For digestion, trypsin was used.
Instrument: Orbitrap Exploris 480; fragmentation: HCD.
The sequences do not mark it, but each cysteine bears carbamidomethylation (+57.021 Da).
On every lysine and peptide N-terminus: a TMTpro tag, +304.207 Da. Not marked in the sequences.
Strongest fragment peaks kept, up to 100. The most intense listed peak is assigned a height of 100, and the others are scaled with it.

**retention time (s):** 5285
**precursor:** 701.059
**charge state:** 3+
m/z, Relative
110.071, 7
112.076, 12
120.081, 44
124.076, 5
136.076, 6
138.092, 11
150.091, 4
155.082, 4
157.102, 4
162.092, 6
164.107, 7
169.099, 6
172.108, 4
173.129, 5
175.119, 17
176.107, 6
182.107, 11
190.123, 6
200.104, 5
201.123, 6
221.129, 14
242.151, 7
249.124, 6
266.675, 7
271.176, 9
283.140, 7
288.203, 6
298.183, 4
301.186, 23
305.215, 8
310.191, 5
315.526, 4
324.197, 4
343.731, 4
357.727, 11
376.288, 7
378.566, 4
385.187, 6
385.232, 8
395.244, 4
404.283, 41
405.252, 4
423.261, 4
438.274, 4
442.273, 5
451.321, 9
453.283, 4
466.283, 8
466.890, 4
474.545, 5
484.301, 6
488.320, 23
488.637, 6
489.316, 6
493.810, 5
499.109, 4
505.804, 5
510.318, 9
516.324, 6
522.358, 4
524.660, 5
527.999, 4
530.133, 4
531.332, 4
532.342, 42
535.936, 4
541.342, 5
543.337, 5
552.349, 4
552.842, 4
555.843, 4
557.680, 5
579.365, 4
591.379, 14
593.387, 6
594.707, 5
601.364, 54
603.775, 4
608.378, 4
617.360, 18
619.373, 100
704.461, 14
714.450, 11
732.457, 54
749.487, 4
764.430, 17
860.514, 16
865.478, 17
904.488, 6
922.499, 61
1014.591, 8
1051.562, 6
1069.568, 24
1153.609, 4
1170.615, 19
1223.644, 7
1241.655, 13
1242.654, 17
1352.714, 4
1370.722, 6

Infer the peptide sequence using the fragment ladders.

Precursor m/z 701.059, charge 3+, neutral mass 2100.155 Da.

y series | from C-terminus | start H2O + H+ (19.018):
y1 175.119: +156.101 = R
y2 288.203: +113.084 = L/I
y4 488.320: +200.117 = a gap that may be L/I + S, or T + V (this step gives no order)
y5 617.360: +129.040 = E
y6 764.430: +147.070 = F
y7 865.478: +101.048 = T
y8 922.499: +57.021 = G
y9 1069.568: +147.069 = F
y10 1170.615: +101.047 = T
y11 1241.655: +71.040 = A
Remainder from the last y ion to MH+: 859.51 = an unassigned stretch

b series (read from the N-terminus; start 1.007, a proton):
b1 404.283: +403.276 = V with the terminal +304.21
b2 532.342: +128.059 = Q
b3 619.373: +87.031 = S
b4 732.457: +113.084 = L/I
b5 860.514: +128.057 = Q

Combined: VQSLQATFGTFE{200.117}LR. These steps give only the mass of each gap. Read L as L or I.

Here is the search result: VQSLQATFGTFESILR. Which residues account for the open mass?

200.117 Da is SI, whose residues add up to 200.116.
Calculated mass 2100.154 Da; observed 2100.155 Da.

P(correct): 0.99
Ions assigned: y_1 = 175.119, y_2 = 288.203, y_4 = 488.320, y_5 = 617.360, y_6 = 764.430, y_7 = 865.478, y_8 = 922.499, y_9 = 1069.568, y_10 = 1170.615, y_11 = 1241.655, b_1 = 404.283, b_2 = 532.342, b_3 = 619.373, b_4 = 732.457, b_5 = 860.514, y_2-NH3 = 271.176, y_8-H2O = 904.488, y_9-H2O = 1051.562, y_11-H2O = 1223.644, b_3-H2O = 601.364, b_4-H2O = 714.450, b_7-H2O = 1014.591, a_1 = 376.288, a_3 = 591.379, a_4 = 704.461, internal-QA-CO = 172.108, internal-SL-CO = 173.129, internal-QA = 200.104, internal-SL = 201.123, internal-TF-CO = 221.129, internal-LQ = 242.151, internal-TF = 249.124, F immonium = 120.081, whole tag = 305.215, y_11 isotope = 1242.654